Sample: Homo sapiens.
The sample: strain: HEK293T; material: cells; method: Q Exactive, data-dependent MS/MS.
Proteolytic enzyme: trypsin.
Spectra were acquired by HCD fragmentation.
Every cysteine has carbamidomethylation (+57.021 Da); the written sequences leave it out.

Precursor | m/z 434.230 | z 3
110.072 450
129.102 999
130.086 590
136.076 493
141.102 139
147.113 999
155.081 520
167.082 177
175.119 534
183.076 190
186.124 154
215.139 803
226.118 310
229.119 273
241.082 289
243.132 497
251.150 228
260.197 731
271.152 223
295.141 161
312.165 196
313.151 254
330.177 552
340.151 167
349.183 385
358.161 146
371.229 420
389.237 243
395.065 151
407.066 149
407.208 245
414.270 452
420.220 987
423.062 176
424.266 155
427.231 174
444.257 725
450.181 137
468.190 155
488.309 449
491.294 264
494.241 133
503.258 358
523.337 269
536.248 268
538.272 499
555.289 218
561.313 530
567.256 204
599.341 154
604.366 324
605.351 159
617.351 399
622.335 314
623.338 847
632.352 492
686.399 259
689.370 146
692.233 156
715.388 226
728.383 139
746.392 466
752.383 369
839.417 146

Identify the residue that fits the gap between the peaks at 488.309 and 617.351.
Taking the difference yields 129.042, in agreement with glutamate (E), residue mass 129.043.

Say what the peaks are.
y1 +K (147.113), y2 +L (260.197), y3 +E (389.237), y4 +V (488.309), y5 +E (617.351), y6 +E (746.392), b3 +KNS (330.177), b4 +P (427.231), b5 +Q (555.289), y1-H2O (129.102), y1-NH3 (130.086), y3-H2O (371.229), y5-H2O (599.341), y6-H2O (728.383), b2-NH3 (226.118), b3-H2O (312.165), b3-NH3 (313.151), int EEV-H2O (340.151), int EEV (358.161)

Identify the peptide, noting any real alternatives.
KNSPQEEVELK
Assignment confidence: 99%

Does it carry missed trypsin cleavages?
Yes; the enzyme missed 1, after K1.

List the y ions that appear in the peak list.
y1, y2, y3, y4, y5 and y6.